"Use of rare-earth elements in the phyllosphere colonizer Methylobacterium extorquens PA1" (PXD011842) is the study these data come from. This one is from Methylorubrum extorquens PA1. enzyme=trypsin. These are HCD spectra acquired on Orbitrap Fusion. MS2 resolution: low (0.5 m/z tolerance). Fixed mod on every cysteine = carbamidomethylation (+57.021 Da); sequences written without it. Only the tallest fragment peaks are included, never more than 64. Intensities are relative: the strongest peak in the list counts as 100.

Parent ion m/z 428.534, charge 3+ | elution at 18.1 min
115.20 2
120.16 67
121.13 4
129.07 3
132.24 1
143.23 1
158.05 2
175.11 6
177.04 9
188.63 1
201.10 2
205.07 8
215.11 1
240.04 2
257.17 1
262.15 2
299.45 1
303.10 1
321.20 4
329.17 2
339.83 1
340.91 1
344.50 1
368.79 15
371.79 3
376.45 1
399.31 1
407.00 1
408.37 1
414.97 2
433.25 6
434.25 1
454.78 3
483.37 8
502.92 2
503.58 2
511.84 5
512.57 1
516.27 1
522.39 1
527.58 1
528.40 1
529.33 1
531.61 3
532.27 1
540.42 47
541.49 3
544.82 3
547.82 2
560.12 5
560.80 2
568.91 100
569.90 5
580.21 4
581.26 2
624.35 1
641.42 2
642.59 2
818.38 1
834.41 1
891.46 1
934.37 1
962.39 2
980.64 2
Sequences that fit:
#1 FGGGGGDRFGGGSR: 99%
Modifications: none
Molecular formula: C53H78N20O18
Calculated mass: 1282.5803 Da
Explained intensity: 70%
Bonds covered: 5 of 13
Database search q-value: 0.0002
Source protein: Putative transcriptional regulator, cold shock protein (TK0001_2794, A0A1P8QSU0)
Observed mass: 1282.580 Da
Residues whose order the peaks leave open: G3-D7, F9-S13
Identified fragments:
y1: 175.11
y6: 580.21
y7²⁺: 368.79
y12²⁺: 540.42
y13²⁺: 568.91
b2: 205.07
y1-NH3: 158.05
a2: 177.04
immonium F: 120.16
y6 M+1: 581.26